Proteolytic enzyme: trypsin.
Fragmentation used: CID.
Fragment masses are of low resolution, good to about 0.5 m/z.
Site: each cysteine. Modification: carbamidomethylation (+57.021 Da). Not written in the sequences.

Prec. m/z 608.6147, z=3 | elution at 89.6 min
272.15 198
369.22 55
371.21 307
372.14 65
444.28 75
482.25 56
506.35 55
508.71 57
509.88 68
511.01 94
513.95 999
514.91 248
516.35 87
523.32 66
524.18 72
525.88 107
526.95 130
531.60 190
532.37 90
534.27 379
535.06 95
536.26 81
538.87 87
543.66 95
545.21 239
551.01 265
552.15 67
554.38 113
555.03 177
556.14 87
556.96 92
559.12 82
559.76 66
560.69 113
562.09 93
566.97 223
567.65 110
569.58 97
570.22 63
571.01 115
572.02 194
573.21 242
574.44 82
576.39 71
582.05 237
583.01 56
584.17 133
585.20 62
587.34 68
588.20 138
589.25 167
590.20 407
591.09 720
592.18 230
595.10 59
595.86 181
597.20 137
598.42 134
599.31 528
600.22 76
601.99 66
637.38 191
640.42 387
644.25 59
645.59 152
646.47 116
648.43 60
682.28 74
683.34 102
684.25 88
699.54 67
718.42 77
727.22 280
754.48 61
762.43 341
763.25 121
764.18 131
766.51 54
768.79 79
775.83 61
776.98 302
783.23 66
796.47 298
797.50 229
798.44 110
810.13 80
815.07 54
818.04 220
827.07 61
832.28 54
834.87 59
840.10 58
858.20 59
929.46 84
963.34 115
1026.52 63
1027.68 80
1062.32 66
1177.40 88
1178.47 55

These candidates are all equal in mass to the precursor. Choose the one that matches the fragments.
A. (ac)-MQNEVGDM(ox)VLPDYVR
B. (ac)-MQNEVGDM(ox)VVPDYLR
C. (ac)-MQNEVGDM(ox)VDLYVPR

Answer: C
Counting the matched b and y ions gives 9 for A, 8 for B and 12 for C.

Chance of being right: 98%
Fragment assignments:
272.15 y2
371.21 y3
372.14 y3 isotope
482.25 b8^2+
531.60 b9^2+
534.27 y4
545.21 b4
589.25 b10^2+
591.09 y10^2+
640.42 y11^2+
644.25 b5
727.22 b12^2+
762.43 y6
763.25 y6 isotope
776.98 b13^2+
963.34 b8
1062.32 b9
1177.40 b10
1178.47 b10 isotope